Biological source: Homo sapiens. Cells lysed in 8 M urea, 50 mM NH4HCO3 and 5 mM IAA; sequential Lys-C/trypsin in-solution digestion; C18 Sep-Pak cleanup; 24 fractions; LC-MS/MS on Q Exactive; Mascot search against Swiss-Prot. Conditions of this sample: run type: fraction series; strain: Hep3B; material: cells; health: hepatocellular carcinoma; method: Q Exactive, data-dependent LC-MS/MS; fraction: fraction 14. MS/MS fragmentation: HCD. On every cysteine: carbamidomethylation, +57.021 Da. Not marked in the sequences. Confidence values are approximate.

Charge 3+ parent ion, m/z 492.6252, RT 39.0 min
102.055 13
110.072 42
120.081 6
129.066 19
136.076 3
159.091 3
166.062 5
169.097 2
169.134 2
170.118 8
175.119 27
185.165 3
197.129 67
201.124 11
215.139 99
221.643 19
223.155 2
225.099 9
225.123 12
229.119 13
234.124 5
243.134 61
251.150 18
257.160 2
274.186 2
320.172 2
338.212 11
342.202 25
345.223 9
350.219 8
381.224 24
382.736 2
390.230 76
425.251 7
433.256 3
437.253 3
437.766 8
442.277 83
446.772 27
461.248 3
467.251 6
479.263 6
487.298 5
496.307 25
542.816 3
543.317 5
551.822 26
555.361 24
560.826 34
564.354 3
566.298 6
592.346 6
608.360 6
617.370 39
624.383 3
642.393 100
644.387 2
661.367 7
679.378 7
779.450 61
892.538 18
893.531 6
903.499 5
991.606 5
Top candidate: EILEVLHSLPAVR
Confidence: secure, 99%
Competing matches: n/a
Modifications: none | Calculated mass: 1474.8508 Da | Cleavages seen: 11 of 12 | Protein match: 26S proteasome non-ATPase regulatory subunit 6 (PSMD6, Q15008) | Organism: Homo sapiens | Stretches of unproven order: E1-I2
Peak annotations: 102.055 -> a1, 110.072 -> imm H, 169.097 -> internal-PA, 175.119 -> y1, 201.124 -> internal-SL, 215.139 -> a2, 221.643 -> y4^2, 223.155 -> internal-LH-28, 225.099 -> internal-HS, 225.123 -> b2-18, 229.119 -> internal-EV, 243.134 -> b2, 251.150 -> internal-LH, 257.160 -> y2-17, 274.186 -> y2, 338.212 -> b3-18, 342.202 -> internal-LEV, 345.223 -> y3, 350.219 -> internal-VLH, 381.224 -> y7-18^2, 390.230 -> y7^2, 425.251 -> y4-17, 437.253 -> internal-VLHS, 437.766 -> y8-18^2, 442.277 -> y4, 446.772 -> y8^2, 467.251 -> b4-18, 479.263 -> internal-EVLH, 487.298 -> y9-18^2, 496.307 -> y9^2, 551.822 -> y10-18^2, 555.361 -> y5, 560.826 -> y10^2, 608.360 -> y11-18^2, 617.370 -> y11^2, 624.383 -> y6-18, 642.393 -> y6, 779.450 -> y7, 892.538 -> y8, 903.499 -> b8-18, 991.606 -> y9